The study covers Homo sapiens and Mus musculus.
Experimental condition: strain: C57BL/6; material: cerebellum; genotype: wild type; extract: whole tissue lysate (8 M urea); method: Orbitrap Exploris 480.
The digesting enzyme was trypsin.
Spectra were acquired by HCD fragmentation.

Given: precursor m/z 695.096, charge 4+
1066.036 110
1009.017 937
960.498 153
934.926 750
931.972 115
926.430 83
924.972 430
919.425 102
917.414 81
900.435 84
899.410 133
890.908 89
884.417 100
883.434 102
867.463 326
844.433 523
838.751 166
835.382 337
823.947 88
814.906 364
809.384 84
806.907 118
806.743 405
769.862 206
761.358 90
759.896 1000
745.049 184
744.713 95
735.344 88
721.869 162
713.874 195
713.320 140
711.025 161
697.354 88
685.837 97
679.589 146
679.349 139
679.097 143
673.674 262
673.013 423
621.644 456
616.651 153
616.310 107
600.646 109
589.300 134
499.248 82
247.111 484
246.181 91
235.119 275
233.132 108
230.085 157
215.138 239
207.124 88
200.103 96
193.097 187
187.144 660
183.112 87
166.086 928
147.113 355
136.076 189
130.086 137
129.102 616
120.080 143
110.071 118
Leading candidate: VM[Oxidation]LGETNPADSKPGTIRGDFCIQVGR (prob. 0.90)
Mods: oxidation on M2; Monoisotopic mass: 2776.3636 Da; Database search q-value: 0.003; Measured neutral mass: 2776.355 Da
Peak identities:
120.080	imm F
183.112	b2-64
247.111	b2
499.248	int. PADSK
673.013	y19(3+)
679.097	precursor-64(4+)
679.349	precursor-64(4+) isotope
697.354	b7-64
711.025	y20(3+)
744.713	y21(3+)
745.049	y21(3+) isotope
759.896	y14(2+)
761.358	b7
806.743	y23(3+)
823.947	y15(2+)
844.433	y24(3+)
867.463	y16(2+)
883.434	b17-18(2+)
924.972	y17(2+)
960.498	y18(2+)
1009.017	y19(2+)
1066.036	y20(2+)